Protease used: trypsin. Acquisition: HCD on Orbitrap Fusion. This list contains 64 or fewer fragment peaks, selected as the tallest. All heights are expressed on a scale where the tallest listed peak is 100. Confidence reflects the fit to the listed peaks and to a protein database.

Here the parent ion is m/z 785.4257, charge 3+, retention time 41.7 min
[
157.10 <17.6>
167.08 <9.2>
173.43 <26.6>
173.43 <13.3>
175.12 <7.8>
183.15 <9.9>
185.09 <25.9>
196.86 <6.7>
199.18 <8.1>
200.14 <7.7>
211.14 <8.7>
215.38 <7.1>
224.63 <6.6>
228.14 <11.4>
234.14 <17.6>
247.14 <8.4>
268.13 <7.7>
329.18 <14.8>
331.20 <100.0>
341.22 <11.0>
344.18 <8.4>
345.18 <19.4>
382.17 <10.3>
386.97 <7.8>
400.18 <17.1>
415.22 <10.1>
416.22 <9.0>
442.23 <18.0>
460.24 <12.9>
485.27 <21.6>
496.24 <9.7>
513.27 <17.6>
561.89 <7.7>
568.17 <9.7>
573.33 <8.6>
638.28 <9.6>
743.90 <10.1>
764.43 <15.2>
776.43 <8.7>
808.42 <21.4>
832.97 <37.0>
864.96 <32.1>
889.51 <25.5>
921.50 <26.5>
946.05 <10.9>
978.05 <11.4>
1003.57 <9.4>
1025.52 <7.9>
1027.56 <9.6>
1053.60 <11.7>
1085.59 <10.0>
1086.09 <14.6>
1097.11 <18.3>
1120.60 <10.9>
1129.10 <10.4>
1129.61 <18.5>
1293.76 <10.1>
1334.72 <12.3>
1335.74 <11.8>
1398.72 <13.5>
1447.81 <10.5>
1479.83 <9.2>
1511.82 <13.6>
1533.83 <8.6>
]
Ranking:
  PSTNLLLEEPIRM[Oxidation]ASILEPSK 99%
Chemical formula: C103H176N26O34S | Precursor mass error: -0.4 ppm | Share of listed intensity explained: 68% | Bond coverage: 11 of 20 | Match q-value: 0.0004
Ion assignments: 331.20 y3; 832.97 y15-64^2+; 864.96 y15^2+; 921.50 y16^2+; 185.09 b2; 889.51 y16-64^2+; 485.27 a5; 808.42 y14^2+; 1129.61 y10-18; 1097.11 y20-64^2+; 442.23 y4-18; 234.14 y2; 157.10 a2; 513.27 b5; 400.18 b4; 329.18 TNL internal; 1086.09 y19^2+ 13C; 460.24 y4; 228.14 NL internal; 978.05 y17^2+; 341.22 NLL internal; 1120.60 y20-17^2+; 946.05 y17-64^2+; 1129.10 y20^2+; 382.17 b4-18; 743.90 y13^2+; 1085.59 y19^2+; 183.15 PI-28 internal; 496.24 b5-17; 167.08 b2-18; 416.22 STNL internal; 776.43 y14-64^2+; 211.14 PI internal; 573.33 y5; 268.13 b3-18; 200.14 NL-28 internal